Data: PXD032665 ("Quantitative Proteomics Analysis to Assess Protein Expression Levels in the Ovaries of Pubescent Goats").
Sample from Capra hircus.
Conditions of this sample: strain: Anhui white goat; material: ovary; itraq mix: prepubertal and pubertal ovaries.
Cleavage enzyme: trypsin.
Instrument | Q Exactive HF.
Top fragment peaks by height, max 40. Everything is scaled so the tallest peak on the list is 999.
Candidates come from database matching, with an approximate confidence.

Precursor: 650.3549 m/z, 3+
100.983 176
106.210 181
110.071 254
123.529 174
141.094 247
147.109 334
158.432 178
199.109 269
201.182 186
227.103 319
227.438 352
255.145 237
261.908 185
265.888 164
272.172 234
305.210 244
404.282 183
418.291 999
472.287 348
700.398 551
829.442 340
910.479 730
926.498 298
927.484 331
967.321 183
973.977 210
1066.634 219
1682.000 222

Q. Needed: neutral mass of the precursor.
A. The neutral mass is 1948.043 Da, from (m/z − 1.00728) × 3.

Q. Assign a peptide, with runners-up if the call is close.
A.
- (itraq8)-IFTEDLPEVESLPR, probability 0.99

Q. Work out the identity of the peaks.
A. 199.109 internal PE-CO, 227.103 internal PE, 255.145 y2-NH3, 272.172 y2, 305.210 tag ion, 418.291 b1, 472.287 y4, 700.398 y6, 829.442 y7, 910.479 b5, 926.498 y8